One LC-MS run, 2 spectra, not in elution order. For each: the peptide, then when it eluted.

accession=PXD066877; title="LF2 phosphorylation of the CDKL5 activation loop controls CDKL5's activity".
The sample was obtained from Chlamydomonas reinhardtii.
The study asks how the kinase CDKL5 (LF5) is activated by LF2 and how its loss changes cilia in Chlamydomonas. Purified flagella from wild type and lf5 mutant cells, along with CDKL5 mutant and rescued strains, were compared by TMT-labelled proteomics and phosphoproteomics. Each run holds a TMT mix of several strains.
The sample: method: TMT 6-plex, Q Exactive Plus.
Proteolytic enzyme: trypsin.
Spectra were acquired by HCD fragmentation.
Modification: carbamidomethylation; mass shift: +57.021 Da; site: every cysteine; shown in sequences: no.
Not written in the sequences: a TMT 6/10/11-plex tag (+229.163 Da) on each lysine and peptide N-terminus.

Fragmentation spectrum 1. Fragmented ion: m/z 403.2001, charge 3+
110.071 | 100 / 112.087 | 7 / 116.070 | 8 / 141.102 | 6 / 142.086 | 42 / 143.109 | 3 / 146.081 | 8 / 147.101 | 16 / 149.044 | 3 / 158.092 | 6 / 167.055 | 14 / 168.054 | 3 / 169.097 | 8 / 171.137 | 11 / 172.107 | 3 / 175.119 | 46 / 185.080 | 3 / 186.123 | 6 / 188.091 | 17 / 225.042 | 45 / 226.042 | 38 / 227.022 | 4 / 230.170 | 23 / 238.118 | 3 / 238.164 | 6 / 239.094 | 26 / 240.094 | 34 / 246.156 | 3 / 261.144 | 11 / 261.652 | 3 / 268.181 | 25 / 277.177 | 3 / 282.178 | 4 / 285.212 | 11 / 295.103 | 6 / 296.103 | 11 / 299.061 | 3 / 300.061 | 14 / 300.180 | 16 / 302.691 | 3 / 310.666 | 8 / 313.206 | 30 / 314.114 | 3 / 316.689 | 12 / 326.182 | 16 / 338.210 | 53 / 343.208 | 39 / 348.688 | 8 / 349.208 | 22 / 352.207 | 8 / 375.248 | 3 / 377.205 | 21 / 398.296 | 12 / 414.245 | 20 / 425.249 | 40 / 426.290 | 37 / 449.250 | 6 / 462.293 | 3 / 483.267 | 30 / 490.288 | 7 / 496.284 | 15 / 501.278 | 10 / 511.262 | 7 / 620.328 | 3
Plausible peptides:
#1 M[Oxidation]LHS[Phospho]APAR (confidence 99%)
Assignments: 110.071 immonium H, 175.119 y(1), 343.208 y(3), 426.290 b(2)-CH4SO, 483.267 y(5)-H3PO4, 230.170 tag ion, 349.208 a(1), 377.205 b(1), 414.245 y(4), 326.182 y(3)-NH3, 348.688 b(4)-H3PO4^2+, 310.666 y(6)-H3PO4^2+, 112.087 immonium R-NH3, 490.288 b(2), 158.092 y(1)-NH3, 620.328 y(6)-H3PO4, 172.107 y(3)^2+, 462.293 a(2), 246.156 y(2)
Retention time: 66.6 min

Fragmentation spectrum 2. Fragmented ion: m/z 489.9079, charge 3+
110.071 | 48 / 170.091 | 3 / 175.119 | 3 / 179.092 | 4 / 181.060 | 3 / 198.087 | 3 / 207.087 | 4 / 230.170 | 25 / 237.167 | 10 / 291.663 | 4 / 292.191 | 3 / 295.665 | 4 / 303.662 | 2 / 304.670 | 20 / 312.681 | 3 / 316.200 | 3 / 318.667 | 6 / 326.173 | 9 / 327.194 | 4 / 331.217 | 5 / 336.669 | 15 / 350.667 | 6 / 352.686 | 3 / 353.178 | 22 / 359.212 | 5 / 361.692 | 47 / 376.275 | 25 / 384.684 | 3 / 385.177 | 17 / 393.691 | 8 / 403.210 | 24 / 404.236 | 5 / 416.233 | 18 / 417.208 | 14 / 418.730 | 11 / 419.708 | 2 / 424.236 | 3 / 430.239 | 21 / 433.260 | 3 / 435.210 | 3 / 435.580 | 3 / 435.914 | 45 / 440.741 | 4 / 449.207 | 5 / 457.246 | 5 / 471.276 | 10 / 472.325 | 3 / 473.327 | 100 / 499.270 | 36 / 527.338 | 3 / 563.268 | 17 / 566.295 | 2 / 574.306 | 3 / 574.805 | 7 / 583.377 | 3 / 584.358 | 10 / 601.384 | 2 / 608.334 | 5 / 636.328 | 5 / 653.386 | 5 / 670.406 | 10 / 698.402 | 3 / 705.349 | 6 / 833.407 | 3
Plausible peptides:
#1 EGM[Oxidation]HS[Phospho]QPK (confidence 99%)
Assignments: 473.327 y(2), 110.071 immonium H, 499.270 b(3)-CH4SO, 376.275 y(1), 230.170 tag ion, 416.233 b(2), 385.177 b(5)-H3PO4^2+, 563.268 b(3), 584.358 y(3)-NH3, 670.406 y(4)-H3PO4, 237.167 y(2)^2+, 350.667 b(4)^2+, 457.246 precursor-H3PO4^3+, 359.212 b(1), 449.207 b(6)-H3PO4^2+, 331.217 a(1), 404.236 y(5)-H3PO4^2+, 636.328 b(4)-CH4SO, 583.377 y(3)-H2O, 601.384 y(3)
Retention time: 61.7 min